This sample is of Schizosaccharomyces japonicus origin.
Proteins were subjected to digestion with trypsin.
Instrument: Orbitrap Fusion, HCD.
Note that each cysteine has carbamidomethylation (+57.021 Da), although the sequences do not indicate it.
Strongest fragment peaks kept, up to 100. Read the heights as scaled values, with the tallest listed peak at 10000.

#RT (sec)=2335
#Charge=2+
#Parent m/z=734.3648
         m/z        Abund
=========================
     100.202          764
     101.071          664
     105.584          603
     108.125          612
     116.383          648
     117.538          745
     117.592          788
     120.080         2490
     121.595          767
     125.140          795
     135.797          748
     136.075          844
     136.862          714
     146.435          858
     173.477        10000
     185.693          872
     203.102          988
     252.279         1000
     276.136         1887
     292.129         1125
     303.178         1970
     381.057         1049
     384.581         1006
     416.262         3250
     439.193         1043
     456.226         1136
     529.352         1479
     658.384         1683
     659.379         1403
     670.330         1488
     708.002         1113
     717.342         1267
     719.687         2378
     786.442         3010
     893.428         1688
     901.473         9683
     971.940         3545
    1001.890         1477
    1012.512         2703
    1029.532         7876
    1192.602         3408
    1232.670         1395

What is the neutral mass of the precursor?
Using (m/z − 1.00728) × 2, the mass is 1466.715 Da.

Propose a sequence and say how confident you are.
1) GAFYQDQEILQR 99%

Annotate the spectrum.
y7+	901.473
y8+	1029.532
y9+	1192.602
y3+	416.262
y6+	786.442
y8-NH3+	1012.512
Imm-F	120.080
y2+	303.178
b3+	276.136
y5+	658.384
y10++	670.330
y4+	529.352
YQ internal	292.129
b4+	439.193
Imm-Y	136.075
a2+	101.071

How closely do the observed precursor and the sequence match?
The calculated m/z equals 734.3650; accordingly, the error equals -0.2 ppm.